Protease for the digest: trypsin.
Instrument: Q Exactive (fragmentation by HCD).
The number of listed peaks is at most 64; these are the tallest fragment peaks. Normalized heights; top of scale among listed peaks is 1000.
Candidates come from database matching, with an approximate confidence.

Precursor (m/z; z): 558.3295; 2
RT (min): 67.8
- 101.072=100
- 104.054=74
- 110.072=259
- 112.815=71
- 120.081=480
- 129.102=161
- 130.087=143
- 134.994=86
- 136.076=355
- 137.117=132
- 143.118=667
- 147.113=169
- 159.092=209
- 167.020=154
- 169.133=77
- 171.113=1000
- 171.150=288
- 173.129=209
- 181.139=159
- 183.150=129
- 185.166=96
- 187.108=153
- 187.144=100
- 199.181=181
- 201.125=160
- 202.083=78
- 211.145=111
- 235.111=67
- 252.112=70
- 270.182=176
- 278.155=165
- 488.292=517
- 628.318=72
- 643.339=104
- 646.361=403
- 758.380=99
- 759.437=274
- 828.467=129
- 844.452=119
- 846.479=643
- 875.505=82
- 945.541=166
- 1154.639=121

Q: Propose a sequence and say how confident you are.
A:
  VAVSLGTPIMK, 0.99

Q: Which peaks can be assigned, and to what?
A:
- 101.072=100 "none"
- 104.054=74 "immonium M"
- 110.072=259 "none"
- 112.815=71 "none"
- 120.081=480 "none"
- 129.102=161 "y1-H2O"
- 130.087=143 "y1-NH3"
- 134.994=86 "none"
- 136.076=355 "none"
- 137.117=132 "none"
- 143.118=667 "a2"
- 147.113=169 "y1"
- 159.092=209 "none"
- 167.020=154 "none"
- 169.133=77 "none"
- 171.113=1000 "b2"
- 171.150=288 "none"
- 173.129=209 "internal SL-CO"
- 181.139=159 "none"
- 183.150=129 "internal PI-CO"
- 185.166=96 "none"
- 187.108=153 "internal VS"
- 187.144=100 "none"
- 199.181=181 "none"
- 201.125=160 "internal SL"
- 202.083=78 "none"
- 211.145=111 "internal PI"
- 235.111=67 "none"
- 252.112=70 "none"
- 270.182=176 "b3"
- 278.155=165 "y2"
- 488.292=517 "y4"
- 628.318=72 "none"
- 643.339=104 "none"
- 646.361=403 "y6"
- 758.380=99 "none"
- 759.437=274 "y7"
- 828.467=129 "y8-H2O"
- 844.452=119 "none"
- 846.479=643 "y8"
- 875.505=82 "none"
- 945.541=166 "y9"
- 1154.639=121 "none"

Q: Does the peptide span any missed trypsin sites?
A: Zero missed sites.